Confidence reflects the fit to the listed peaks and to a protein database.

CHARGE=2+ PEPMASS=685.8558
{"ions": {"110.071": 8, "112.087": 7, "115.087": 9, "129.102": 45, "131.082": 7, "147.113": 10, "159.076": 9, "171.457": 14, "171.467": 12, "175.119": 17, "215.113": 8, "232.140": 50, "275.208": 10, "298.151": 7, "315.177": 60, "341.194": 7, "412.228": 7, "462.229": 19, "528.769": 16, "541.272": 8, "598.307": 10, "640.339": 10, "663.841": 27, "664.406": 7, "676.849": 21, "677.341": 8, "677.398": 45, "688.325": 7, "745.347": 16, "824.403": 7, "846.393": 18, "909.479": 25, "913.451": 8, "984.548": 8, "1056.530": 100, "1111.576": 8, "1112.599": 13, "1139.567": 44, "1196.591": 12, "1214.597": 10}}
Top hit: SARPLTGPETEGR [secure]
Chemical formula: C56H95N19O21; Precursor mass error: +1.5 ppm; Taxon: Homo sapiens; Measured neutral mass: 1369.697 Da; Residues whose order the peaks leave open: S1-A2, P8-E9, T10-E11
Labelled peaks: 1056.530: y10+, 315.177: b3+, 232.140: y2+, 1139.567: b11+, 909.479: b9+, 676.849: precursor-H2O++, 462.229: y4+, 846.393: y8+, 175.119: y1+, 528.769: y10++, 745.347: y7+, 1196.591: b12+, 598.307: y11-NH3++, 159.076: b2+, 677.341: precursor-NH3++, 215.113: y2-NH3+, 1111.576: a11+, 298.151: b3-NH3+, 412.228: b4+, 131.082: a2+, 688.325: y6+, 112.087: imm R-NH3

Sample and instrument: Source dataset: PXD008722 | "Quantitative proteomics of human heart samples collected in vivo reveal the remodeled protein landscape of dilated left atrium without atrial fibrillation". The material is from Homo sapiens. Sample details: material: right atrium biopsy; clinical group: mitral valve regurgitation; fraction: 1. Cleavage enzyme: trypsin. Instrument and fragmentation method: Q Exactive, HCD.